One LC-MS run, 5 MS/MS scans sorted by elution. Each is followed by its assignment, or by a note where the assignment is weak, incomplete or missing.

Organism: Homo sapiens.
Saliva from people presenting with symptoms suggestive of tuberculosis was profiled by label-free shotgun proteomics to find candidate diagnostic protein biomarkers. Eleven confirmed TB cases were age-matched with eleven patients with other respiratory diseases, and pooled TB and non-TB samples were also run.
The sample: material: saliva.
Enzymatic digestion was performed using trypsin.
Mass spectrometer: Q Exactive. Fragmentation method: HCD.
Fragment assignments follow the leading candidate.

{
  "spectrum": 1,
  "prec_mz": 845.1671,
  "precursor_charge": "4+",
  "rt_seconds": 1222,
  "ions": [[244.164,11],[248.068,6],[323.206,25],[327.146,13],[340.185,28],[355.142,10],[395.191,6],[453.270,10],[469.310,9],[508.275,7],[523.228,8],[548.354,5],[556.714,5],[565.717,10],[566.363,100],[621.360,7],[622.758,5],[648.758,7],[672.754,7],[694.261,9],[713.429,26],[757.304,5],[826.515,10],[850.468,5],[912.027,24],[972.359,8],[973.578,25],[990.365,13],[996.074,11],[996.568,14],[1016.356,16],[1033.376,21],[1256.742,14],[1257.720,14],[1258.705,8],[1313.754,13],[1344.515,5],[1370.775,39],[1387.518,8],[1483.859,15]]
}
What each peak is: {"y2": 244.164, "y4": 469.310, "y5": 566.363, "y6": 713.429, "y7": 826.515, "y8": 973.578, "y11": 1256.742, "y12": 1313.754, "y13": 1370.775, "y14": 1483.859, "y17^2+": 912.027, "y19^2+": 996.074, "b2": 248.068, "b8": 1033.376, "b9^2+": 565.717, "b11": 1387.518, "b11^2+": 694.261, "b8-NH3": 1016.356, "b9-H2O^2+": 556.714, "int PPK": 323.206, "int PEL": 340.185, "int C[Carbamidomethyl]PP": 355.142, "int PAPE": 395.191, "int PELL": 453.270, "int PAPEL": 508.275, "int PPC[Carbamidomethyl]PA": 523.228, "int PAPELL": 621.360, "y19^2+ M+1": 996.568}
Ranked matches:
1. SC[Carbamidomethyl]DK[Carbamyl]THTC[Carbamidomethyl]PPC[Carbamidomethyl]PAPELLGGPSVFLFPPKPK (85%)
Modifications: carbamidomethylation on C2, carbamylation on K4, carbamidomethylation on C8 and carbamidomethylation on C11
Molecular formula: C151H233N39O43S3
Calculated monoisotopic mass: 3376.6407 Da

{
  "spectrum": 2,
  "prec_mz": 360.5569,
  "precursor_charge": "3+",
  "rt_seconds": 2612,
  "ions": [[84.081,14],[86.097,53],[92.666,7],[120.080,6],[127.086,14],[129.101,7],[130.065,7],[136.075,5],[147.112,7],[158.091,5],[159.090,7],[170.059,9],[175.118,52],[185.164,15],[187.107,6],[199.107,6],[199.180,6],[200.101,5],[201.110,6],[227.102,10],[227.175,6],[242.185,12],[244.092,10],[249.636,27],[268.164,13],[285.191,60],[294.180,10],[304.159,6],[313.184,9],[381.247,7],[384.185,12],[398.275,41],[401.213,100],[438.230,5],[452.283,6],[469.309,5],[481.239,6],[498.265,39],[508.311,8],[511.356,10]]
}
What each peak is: {"y1": 175.118, "y2": 304.159, "y3": 401.213, "y3^2+": 201.110, "y4": 498.265, "y4^2+": 249.636, "b2": 285.191, "b3": 398.275, "b4": 511.356, "y1-NH3": 158.091, "y3-NH3": 384.185, "y4-NH3": 481.239, "b2-NH3": 268.164, "b3-NH3": 381.247, "int PE-CO": 199.107, "int II-CO": 199.180, "int PE": 227.102, "int II": 227.175, "int K[Carbamyl]IIA": 469.309, "Imm-L/I": 86.097}
Ranked matches:
1. IK[Carbamyl]IIAPPER (70%)
2. [Carbamyl]-IKIIAPPER (20%)
These differ only in where the modification sits.

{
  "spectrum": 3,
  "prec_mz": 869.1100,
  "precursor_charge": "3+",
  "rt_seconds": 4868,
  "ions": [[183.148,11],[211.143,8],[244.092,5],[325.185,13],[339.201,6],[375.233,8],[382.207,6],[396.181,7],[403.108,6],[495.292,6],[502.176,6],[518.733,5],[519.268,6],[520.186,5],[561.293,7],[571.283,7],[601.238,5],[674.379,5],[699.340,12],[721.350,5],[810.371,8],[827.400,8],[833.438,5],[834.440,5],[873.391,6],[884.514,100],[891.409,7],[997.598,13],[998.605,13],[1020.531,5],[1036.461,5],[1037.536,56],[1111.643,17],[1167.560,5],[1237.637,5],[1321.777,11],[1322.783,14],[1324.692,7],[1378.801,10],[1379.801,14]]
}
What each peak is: {"y4": 571.283, "y6": 699.340, "y7": 827.400, "y9": 1037.536, "y9^2+": 519.268, "y11": 1237.637, "y12": 1324.692, "b6^2+": 396.181, "y7-NH3": 810.371, "y9-NH3": 1020.531, "int PLQ": 339.201}
Ranked matches:
1. [Formyl]-EC[Carbamidomethyl]M[Oxidation]VVKTYLISSIPLQGAFNYK (20%)
2. EC[Carbamidomethyl]M[Oxidation]VVK[Formyl]TYLISSIPLQGAFNYK (10%)
3. EC[Carbamidomethyl]M[Oxidation]VVKT[Formyl]YLISSIPLQGAFNYK (5%)
These differ only in where the modification sits.

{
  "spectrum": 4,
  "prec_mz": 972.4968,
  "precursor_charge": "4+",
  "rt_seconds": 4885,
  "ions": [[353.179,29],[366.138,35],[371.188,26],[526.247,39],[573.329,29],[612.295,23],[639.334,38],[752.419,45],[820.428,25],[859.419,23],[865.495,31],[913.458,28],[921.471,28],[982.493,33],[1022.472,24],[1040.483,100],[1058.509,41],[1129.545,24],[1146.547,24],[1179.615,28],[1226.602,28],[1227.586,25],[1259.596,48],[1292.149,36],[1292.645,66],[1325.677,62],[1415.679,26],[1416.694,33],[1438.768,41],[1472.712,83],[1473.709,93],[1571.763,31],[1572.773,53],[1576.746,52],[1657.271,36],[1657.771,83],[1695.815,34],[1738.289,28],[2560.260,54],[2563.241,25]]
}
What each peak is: {"y9": 1226.602, "y10": 1325.677, "y11": 1438.768, "b11": 1259.596, "b23": 2560.260}
Ranked matches:
1. YQLTLWGPEGNILDYAN[Deamidated]KQLAGLVANYYTPRWR at M+2 (20%)
2. YQ[Deamidated]LTLWGPEGNILDYANKQLAGLVANYYTPRWR at M+2 (15%)
3. YQLTLWGPEGN[Deamidated]ILDYANKQLAGLVANYYTPRWR at M+2 (10%)
4. YQLTLWGPEGNILDYANKQ[Deamidated]LAGLVANYYTPRWR at M+2 (5%)

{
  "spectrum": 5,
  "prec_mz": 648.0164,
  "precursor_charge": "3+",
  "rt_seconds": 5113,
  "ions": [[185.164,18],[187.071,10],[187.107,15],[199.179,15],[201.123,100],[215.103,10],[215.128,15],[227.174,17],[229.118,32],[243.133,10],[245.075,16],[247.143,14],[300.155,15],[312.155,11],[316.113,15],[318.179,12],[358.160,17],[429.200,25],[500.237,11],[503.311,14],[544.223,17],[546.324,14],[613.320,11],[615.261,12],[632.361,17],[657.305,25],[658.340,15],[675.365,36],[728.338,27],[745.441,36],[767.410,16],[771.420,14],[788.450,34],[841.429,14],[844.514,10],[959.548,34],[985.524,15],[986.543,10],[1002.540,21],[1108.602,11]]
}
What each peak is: {"y4": 546.324, "y5": 675.365, "y6": 788.450, "y8": 1002.540, "b2": 229.118, "b3": 300.155, "b5": 544.223, "b6": 657.305, "b7": 728.338, "b8": 841.429, "y5-NH3": 658.340, "y6-NH3": 771.420, "y8-NH3": 985.524, "a2": 201.123, "int AD": 187.071, "int VD-CO": 187.107, "int VD": 215.103, "int EL": 243.133, "int DE": 245.075, "int ADE": 316.113, "int DEL": 358.160, "int LADE": 429.200}
Ranked matches:
1. DLADELALVDVIEDK[Carbamyl]LK (80%)
2. DLADELALVDVIEDKLK[Carbamyl] (5%)
These differ only in where the modification sits.